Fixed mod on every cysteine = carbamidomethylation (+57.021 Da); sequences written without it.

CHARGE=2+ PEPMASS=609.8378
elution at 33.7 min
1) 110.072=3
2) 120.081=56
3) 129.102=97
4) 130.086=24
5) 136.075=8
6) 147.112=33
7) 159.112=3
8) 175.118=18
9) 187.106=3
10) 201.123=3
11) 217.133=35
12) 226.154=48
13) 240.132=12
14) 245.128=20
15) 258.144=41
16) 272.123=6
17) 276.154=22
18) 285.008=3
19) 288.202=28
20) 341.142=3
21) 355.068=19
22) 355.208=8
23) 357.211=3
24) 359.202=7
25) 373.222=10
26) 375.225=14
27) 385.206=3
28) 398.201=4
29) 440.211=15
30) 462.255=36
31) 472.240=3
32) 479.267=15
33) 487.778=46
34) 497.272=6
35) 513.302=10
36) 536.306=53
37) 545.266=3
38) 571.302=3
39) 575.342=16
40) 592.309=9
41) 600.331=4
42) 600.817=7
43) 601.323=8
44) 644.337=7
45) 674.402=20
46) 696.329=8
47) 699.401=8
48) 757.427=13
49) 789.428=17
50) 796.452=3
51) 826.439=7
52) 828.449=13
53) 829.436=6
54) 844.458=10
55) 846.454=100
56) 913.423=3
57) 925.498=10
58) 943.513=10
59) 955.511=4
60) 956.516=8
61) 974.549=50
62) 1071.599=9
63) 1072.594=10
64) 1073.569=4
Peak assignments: 846.45 y8, 129.10 y1-H2O, 120.08 F immonium, 536.31 y10++, 974.55 y9, 226.15 internal PK, 487.78 y9++, 258.14 y2-H2O, 462.26 y4, 217.13 a2, 147.11 y1, 130.09 y1-NH3, 276.15 y2, 245.13 b2, 674.40 y6, 789.43 y7, 575.34 y5, 479.27 y9-NH3++, 375.23 y3, 828.45 y8-H2O, 757.43 b7, 943.51 b9, 925.50 b9-H2O, 1072.59 y10 M+1, 844.46 b8, 373.22 b3, 1071.60 y10, 355.21 b3-H2O, 601.32 precursor-NH3++, 644.34 b6, 826.44 b8-H2O, 497.27 internal PKGDV, 272.12 internal GDV, 829.44 y8-NH3, 398.20 internal PKGD, 187.11 internal SV, 385.21 internal GDVI, 545.27 b5, 357.21 y3-H2O, 159.11 internal SV-CO, 201.12 internal IS
Ranked matches:
  FPKGDVISVEK | 99%
Molecular formula: C56H91N13O17
Mass error: -3.7 ppm
Matched intensity: 82%
Cleavages seen: 10 of 10
Protein: Integrin-linked kinase-associated serine/threonine phosphatase 2C (ILKAP, Q9H0C8)
Observed mass: 1217.661 Da

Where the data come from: Species: Homo sapiens. The digesting enzyme was trypsin. The method of fragmentation was HCD.